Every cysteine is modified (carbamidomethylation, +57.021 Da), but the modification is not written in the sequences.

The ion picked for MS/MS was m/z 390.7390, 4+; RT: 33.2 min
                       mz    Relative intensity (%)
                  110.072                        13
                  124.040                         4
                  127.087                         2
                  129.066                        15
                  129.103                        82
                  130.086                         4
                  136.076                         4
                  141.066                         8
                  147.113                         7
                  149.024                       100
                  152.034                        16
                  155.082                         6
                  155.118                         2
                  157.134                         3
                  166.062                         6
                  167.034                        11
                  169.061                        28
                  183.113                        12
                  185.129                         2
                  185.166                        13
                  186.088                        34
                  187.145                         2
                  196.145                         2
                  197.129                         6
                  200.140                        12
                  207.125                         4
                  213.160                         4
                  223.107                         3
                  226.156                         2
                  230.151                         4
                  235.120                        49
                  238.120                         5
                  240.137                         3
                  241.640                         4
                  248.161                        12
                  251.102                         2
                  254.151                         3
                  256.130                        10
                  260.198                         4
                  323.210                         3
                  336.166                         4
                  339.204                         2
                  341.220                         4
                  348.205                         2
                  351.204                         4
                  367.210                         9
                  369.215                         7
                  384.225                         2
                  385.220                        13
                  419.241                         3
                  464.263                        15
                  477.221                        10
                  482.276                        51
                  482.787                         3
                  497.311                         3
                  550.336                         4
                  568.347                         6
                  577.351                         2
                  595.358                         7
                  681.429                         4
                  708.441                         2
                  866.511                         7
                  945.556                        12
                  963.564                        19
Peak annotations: {"110.07": "H immonium", "129.10": "y1-H2O", "130.09": "y1-NH3", "147.11": "y1", "169.06": "b2-NH3", "186.09": "b2", "230.15": "y2-H2O", "238.12": "internal PGT-H2O", "241.64": "y4++", "248.16": "y2", "256.13": "internal PGT", "336.17": "internal PHT", "339.20": "b7-NH3++", "341.22": "internal QVL", "348.21": "internal LPH", "367.21": "y3-H2O", "369.22": "internal PGTI", "384.23": "internal KPGT", "385.22": "y3", "464.26": "y4-H2O", "482.28": "y4", "577.35": "y5-H2O", "595.36": "y5", "708.44": "y6", "866.51": "y8", "945.56": "y9-H2O", "963.56": "y9"}
Suggested sequence: GQVLAKPGTILPHTK
Confidence: 0.99
Other candidates: none in contention
Mods: none
Molecular formula: C71H122N20O19
Calculated mass: 1558.9195 Da
Cleavages seen: 9 of 14
Residues whose order the peaks leave open: G1-Q2, V3-K6, G8-T9

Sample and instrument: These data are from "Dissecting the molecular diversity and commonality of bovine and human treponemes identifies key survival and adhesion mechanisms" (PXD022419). Protease: trypsin. Acquisition instrument: Q Exactive.